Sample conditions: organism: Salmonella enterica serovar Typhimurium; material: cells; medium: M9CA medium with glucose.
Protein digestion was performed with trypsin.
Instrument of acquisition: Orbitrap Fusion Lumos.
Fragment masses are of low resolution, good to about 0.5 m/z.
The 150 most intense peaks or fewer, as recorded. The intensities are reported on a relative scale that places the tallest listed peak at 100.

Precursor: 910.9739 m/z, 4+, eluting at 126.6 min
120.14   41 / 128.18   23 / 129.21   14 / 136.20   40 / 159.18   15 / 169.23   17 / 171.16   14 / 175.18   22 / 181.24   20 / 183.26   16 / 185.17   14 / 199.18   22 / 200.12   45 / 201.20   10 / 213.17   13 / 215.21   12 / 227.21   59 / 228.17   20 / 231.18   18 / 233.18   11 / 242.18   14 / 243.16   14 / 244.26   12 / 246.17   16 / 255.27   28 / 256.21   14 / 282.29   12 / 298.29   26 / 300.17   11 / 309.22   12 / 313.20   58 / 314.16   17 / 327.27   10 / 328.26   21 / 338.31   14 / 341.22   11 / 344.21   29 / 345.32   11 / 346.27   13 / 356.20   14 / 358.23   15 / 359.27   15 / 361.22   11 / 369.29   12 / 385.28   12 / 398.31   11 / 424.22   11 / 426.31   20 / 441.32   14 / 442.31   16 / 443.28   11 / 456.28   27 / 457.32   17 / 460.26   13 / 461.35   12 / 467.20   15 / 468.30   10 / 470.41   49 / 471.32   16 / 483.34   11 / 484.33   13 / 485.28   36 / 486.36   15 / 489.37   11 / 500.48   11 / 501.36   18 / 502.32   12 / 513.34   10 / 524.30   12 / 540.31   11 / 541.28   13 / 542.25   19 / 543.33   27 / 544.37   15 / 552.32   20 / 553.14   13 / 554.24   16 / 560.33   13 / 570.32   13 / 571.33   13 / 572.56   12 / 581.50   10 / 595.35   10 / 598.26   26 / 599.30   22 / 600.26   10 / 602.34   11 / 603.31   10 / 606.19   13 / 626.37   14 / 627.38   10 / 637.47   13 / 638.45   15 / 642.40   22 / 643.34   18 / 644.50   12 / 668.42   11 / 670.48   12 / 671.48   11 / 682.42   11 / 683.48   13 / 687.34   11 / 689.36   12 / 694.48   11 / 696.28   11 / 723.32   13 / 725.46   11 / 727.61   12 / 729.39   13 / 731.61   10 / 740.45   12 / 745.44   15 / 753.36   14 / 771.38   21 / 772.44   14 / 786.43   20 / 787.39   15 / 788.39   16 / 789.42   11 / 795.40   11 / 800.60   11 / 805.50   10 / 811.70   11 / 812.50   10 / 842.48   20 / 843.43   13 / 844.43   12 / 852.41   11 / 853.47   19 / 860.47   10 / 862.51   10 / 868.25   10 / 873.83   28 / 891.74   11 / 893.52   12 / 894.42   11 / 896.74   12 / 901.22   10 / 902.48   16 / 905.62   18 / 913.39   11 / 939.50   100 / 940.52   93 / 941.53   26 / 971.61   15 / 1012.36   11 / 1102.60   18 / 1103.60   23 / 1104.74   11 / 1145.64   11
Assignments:
175.18	y1 +R
543.33	y5
842.48	y7 +WL
939.50	y16++
171.16	b2 +GI
456.28	b5 +GPM
729.39	b8 +TAT
200.12	a3
913.39	b10 or y8
120.14	imm F
159.18	imm W
843.43	y7 iso1
Candidates, best first:
* GIGPMTATAIVASIGNGHDFKNGRQFSAWLGLTPR 90%
Monoisotopic mass: 3639.8733 Da | Matched intensity: 14% | Backbone bonds with an ion: 7 of 34